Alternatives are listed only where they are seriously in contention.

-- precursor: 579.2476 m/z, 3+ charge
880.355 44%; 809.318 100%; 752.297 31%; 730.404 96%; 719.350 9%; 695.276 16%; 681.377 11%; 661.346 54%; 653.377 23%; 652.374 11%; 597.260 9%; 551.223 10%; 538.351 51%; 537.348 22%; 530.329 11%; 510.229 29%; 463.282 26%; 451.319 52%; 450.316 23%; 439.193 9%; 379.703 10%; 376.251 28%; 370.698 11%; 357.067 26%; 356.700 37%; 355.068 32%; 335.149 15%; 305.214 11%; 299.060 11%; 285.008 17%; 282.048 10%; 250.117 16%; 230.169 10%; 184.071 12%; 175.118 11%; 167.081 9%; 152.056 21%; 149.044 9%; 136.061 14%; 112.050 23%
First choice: (+304.21)-ASES(+79.97)PAGGGSSEC(+57.02)R
Probability: 98%
Molecular formula: C58[13C]7H108N19[15N]2O30PS | Calculated monoisotopic mass: 1734.7205 Da | Intensity explained: 36% | Bonds covered: 9 of 13 | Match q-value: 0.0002 | Taxon: Mus musculus | Residues the ladder does not order: E3-P5, G9-S10, S11-E12
What each peak is:
y(1) 175.12
whole tag 305.21
y(2) 335.15
b(1) 376.25
b(2) 463.28
y(4) 551.22
b(4)-H3PO4 661.35
y(6) 695.28
y(7) 752.30
y(8) 809.32
y(9) 880.36

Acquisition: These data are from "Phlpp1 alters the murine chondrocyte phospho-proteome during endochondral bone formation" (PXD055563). Organism(s): Mus musculus. Experimental condition: material: chondrocytes; extract: phosphopeptide enriched (Fe-NTA); fraction: 01. The protease used was trypsin. Analysis was carried out on Orbitrap Fusion Lumos.